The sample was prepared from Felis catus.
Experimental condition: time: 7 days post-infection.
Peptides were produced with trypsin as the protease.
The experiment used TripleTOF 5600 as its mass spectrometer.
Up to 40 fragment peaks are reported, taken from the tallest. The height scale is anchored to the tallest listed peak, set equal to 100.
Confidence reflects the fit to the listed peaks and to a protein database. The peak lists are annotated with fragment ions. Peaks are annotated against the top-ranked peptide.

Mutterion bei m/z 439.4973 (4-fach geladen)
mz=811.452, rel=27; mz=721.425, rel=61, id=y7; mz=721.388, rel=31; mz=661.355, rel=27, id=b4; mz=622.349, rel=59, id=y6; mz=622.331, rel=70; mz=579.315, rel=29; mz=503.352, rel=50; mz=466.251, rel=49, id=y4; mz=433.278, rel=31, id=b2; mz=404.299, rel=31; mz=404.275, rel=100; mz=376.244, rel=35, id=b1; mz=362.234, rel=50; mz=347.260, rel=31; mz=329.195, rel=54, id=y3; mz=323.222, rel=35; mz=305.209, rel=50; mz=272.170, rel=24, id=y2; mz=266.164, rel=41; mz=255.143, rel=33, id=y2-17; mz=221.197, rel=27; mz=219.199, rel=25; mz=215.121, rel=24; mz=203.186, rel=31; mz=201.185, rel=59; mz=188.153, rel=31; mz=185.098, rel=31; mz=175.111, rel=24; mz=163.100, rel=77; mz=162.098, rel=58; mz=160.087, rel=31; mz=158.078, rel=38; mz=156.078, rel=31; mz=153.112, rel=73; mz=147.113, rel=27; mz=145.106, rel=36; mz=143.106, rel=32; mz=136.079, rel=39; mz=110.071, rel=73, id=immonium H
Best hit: (+304.21)-AGNNM(+15.99)LLVGVHGPR
Probability: 99%
Theoretical neutral mass: 1753.9564 Da | Share of listed intensity explained: 27% | Source protein: Calponin-homology (CH) domain-containing protein (FLNA, A0ABI7VSR4) | Protein positions: 2585-2598 | Protein's organism: Felis catus | Neutral mass: 1753.960 Da | Order taken from the database: M5-L7, G9-V10, P13-R14